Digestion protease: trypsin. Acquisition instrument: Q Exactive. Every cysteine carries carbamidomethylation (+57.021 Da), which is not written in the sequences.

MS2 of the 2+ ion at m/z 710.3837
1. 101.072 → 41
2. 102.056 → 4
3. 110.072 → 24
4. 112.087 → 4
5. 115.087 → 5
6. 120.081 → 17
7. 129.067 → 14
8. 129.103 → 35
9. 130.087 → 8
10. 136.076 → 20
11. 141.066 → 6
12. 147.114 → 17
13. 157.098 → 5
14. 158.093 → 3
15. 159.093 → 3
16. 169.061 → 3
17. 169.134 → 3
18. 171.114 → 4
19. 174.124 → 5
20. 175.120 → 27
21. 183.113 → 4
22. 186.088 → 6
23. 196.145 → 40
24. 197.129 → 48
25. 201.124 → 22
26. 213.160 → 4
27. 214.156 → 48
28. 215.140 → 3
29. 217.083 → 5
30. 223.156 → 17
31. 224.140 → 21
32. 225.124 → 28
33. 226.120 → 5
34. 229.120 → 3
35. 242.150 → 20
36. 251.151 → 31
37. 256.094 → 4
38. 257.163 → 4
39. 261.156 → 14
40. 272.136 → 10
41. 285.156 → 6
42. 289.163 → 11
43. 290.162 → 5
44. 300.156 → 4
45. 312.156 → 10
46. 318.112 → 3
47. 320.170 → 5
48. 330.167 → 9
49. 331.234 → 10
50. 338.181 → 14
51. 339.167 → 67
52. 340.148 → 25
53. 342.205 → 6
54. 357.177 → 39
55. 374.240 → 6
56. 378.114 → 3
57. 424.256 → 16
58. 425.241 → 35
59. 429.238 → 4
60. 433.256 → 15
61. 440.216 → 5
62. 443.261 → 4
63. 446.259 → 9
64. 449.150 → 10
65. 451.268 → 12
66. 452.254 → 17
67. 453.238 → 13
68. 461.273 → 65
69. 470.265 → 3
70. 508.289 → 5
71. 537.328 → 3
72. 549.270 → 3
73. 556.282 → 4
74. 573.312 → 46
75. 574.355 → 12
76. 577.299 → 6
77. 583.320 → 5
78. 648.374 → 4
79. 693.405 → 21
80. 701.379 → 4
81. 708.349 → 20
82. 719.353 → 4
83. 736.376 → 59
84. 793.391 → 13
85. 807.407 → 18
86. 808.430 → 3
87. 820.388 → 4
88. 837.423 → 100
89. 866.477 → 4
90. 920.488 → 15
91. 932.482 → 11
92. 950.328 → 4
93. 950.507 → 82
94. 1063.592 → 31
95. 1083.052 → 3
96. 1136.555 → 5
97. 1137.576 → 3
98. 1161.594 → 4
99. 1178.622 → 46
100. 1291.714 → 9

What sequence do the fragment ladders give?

With a charge of 2+, the precursor at m/z 710.3837 amounts to 1418.753 Da as a neutral molecule.

y ions: C-terminus first, starting mass water plus a proton (19.018):
y1 175.120: +156.102 = R
y2 289.163: +114.043 = N
y 573.312: +284.149 = perhaps Q + R (order unknown)
y 736.376: +163.064 = Y
y 837.423: +101.047 = T
y 950.507: +113.084 = L/I
y 1063.592: +113.085 = L/I
y 1178.622: +115.030 = D
y 1291.714: +113.092 = L/I
From the final y ion to the whole peptide (MH+): 128.05 = Q

Start at 1.007 (a proton) and follow the b series from the N-terminus:
b2 242.150: +241.143 = perhaps L/I + Q (order unknown)
b3 357.177: +115.027 = D
b4 470.265: +113.088 = L/I

Sequence with mass gaps: QLDLLTY<gap 284.149>NR. L is written for L/I.

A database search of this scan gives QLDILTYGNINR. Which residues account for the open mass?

The gap of 284.149 is GNI, calculated 284.148.
Whole peptide: calculated 1418.752 Da, measured 1418.753.

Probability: 99%
Identified fragments: 101.072 = a_1 | 112.087 = imm R-NH3 | 136.076 = imm Y | 158.093 = y_1-NH3 | 175.120 = y_1 | 197.129 = int LT-H2O | 201.124 = int LD-CO | 214.156 = a_2 | 215.140 = int LT | 224.140 = b_2-H2O | 225.124 = b_2-NH3 | 229.120 = int LD | 242.150 = b_2 | 272.136 = y_2-NH3 | 285.156 = int GNI | 289.163 = y_2 | 339.167 = b_3-H2O | 340.148 = b_3-NH3 | 342.205 = int LDI | 357.177 = b_3 | 452.254 = b_4-H2O | 453.238 = b_4-NH3 | 470.265 = b_4 | 556.282 = y_5-NH3 | 573.312 = y_5 | 701.379 = parent-H2O++ | 719.353 = y_6-NH3 | 736.376 = y_6 | 837.423 = y_7 | 950.507 = y_8 | 1063.592 = y_9 | 1161.594 = y_10-NH3 | 1178.622 = y_10 | 1291.714 = y_11